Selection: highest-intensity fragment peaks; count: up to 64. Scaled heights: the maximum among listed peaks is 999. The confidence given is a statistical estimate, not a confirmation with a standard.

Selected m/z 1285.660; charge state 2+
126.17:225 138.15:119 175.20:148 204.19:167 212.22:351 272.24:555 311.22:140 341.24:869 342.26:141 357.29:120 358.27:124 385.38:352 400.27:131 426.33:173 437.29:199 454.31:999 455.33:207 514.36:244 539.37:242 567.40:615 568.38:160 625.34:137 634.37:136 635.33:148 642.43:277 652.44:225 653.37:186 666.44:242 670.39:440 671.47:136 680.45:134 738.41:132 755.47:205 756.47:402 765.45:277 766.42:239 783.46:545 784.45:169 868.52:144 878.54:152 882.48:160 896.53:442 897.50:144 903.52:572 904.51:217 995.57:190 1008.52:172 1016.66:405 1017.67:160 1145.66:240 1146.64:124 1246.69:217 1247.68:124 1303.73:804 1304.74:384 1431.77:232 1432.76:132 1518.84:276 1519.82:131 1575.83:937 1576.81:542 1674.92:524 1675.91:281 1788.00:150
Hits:
* TDLPNELIVGSQGTEIFNQELPR [secure]
Modified residues: none
Molecular formula: C112H180N30O39
Monoisotopic mass: 2569.3024 Da
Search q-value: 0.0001
Fragment assignments:
y1 175.20
y2 272.24
y3 385.38
y4 514.36
y5 642.43
y6 756.47
y7 903.52
y8 1016.66
y9 1145.66
y10 1246.69
y11 1303.73
y12 1431.77
y13 1518.84
y14 1575.83
y15 1674.92
y16 1788.00
b6 670.39
b7 783.46
b8 896.53
b9 995.57
y5-NH3 625.34
y6-H2O 738.41
b7-H2O 765.45
b8-H2O 878.54
a7 755.47
a8 868.52
b6-H2O or y11++ 652.44
b6 13C 671.47
b7 13C 784.45
b8 13C 897.50
y7 13C 904.51
y8 13C 1017.67
y9 13C 1146.64
y10 13C 1247.68
y11 13C 1304.74
y12 13C 1432.76
y13 13C 1519.82
y14 13C 1576.81
y15 13C 1675.91

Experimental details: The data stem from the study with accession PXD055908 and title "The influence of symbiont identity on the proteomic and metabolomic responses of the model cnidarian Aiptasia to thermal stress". Organism of origin: Exaiptasia diaphana. Sample details: material: host tissue fraction (symbionts removed). The peptides come from proteins digested with trypsin. Which instrument and fragmentation? Orbitrap Fusion Lumos and HCD. MS2 resolution: low (0.5 m/z tolerance).